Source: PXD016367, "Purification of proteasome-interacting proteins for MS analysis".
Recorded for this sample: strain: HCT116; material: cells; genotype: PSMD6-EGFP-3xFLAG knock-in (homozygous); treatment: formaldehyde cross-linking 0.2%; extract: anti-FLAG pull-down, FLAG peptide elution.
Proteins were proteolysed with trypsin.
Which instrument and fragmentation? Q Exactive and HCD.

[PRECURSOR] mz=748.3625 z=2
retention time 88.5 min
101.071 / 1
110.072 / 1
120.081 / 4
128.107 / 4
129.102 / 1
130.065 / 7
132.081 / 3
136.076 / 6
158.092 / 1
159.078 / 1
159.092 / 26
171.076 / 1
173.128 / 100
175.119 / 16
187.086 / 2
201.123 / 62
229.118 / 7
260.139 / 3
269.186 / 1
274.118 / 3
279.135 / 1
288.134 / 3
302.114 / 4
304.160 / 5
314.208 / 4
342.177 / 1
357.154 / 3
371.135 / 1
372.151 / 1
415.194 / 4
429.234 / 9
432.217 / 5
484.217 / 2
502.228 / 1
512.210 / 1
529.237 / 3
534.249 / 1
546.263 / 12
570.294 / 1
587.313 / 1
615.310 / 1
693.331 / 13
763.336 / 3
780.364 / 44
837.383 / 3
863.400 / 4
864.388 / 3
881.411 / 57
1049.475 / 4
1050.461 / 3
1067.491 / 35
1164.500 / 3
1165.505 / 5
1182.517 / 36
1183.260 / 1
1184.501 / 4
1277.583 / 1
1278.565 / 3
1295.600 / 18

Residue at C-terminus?
Arginine [R].

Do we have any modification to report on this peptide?
No modification to report.

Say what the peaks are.
imm(Q) 101.071; imm(F) 120.081; y1-NH3 158.092; imm(W) 159.092; a2 173.128; y1 175.119; b2 201.123; internal LD 229.118; internal WT-CO 260.139; internal DW-CO 274.118; internal WT 288.134; internal DW 302.114; y2 304.160; b3 314.208; internal NQE 372.151; y3-NH3 415.194; b4 429.234; y3 432.217; y4-NH3 529.237; y8 2+ 534.249; y4 546.263; b5 615.310; y5 693.331; y6-NH3 763.336; y6 780.364; y7-H2O 863.400; y7-NH3 864.388; y7 881.411; y8-H2O 1049.475; y8-NH3 1050.461; y8 1067.491; y9-H2O 1164.500; y9 1182.517; y10-H2O 1277.583; y10-NH3 1278.565; y10 1295.600

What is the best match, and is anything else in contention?
SILDWTSFNQER
Confidence in the match: 0.99

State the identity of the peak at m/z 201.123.
Assignment for m/z 201.123: b2, i.e. the first 2 residues (SI), charge 1+.

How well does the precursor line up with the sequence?
Error in ppm: +0.1 (calculated m/z 748.3624).

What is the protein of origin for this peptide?
Alpha-galactosidase A (GLA, P06280), residues 241 to 252.